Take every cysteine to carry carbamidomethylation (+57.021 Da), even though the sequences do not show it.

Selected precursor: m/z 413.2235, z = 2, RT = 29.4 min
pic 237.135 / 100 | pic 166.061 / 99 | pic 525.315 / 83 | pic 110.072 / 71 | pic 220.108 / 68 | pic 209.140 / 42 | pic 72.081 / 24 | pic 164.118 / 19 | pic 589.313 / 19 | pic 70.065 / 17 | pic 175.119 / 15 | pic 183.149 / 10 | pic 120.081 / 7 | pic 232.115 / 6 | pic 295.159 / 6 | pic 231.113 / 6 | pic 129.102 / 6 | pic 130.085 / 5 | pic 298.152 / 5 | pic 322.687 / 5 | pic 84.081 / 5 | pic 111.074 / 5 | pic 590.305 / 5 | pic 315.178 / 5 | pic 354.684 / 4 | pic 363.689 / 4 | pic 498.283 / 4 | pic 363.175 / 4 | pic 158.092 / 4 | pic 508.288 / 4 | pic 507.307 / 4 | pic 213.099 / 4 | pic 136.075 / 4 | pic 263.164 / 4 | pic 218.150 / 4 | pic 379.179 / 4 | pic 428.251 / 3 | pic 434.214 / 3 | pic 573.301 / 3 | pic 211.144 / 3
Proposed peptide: VHPIGM[Oxidation]R
Estimated probability: 99%
PTMs: oxidation on M6; Elemental formula: C35H60N12O9S; Calculated monoisotopic mass: 824.4327 Da; Explained intensity: 59%; Backbone bonds with an ion: 4 of 6; Measured neutral mass: 824.432 Da; Stretches of unproven order: P3-I4, G5-M6
Peak identities:
b2: 237.135
y5-CH4SO: 525.315
imm. H: 110.072
a2: 209.140
imm. V: 72.081
y5: 589.313
imm. P: 70.065
y1: 175.119
int PI-CO: 183.149
y5^2: 295.159
imm. H+i: 111.074
y3-CH4SO: 315.178
y6^2: 363.689
y1-NH3: 158.092
y3: 379.179
int PI: 211.144

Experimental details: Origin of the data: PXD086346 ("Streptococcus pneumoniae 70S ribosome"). The sample was obtained from Streptococcus pneumoniae TIGR4. Recorded for this sample: strain: TIGR4; material: purified 70S ribosome; extract: in-gel trypsin digest, three gel slices. The peptides result from digestion with trypsin. Instrument: Q Exactive HF.